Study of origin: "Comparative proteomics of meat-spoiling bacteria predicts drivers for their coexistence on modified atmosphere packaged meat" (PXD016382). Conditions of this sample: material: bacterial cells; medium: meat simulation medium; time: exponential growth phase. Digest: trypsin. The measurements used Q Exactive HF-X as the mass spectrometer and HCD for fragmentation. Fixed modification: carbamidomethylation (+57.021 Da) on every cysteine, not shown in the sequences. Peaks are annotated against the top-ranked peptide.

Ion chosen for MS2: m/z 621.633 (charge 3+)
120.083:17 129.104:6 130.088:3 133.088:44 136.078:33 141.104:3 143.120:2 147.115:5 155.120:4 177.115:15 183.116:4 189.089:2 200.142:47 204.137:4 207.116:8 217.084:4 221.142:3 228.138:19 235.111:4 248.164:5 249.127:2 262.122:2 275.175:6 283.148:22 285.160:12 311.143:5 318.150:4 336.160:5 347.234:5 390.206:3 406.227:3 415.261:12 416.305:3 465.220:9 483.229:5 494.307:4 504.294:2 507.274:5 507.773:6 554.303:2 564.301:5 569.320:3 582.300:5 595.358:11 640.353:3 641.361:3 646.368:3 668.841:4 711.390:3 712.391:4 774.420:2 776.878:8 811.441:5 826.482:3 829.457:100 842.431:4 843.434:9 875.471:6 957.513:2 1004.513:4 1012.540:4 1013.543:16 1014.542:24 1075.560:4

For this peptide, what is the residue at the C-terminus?
K (lysine).

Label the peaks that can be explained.
147.115 y1 +K | 416.305 y3 +LR | 646.368 y5 +DD | 774.420 y6 +Q | 875.471 y7 +T | 1004.513 y8 +E | 1075.560 y9 +A | 668.841 y11++ +FN | 776.878 y13++ +SE | 311.143 b2 +YF | 129.104 y1-H2O | 130.088 y1-NH3 | 200.142 y3-NH3++ | 283.148 a2 | 120.083 imm. F | 136.078 imm. Y

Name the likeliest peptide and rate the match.
YFSEFNAETQDDLRK, almost certain
Looks chimeric with: NIGIMAHIDAGK [z=2] - 204.137 y2 | 228.138 b2 | 275.175 y3 | 285.160 b3 | 390.206 y4 | 640.353 y6 | 711.390 y7 | 842.431 y8 | 1012.540 y10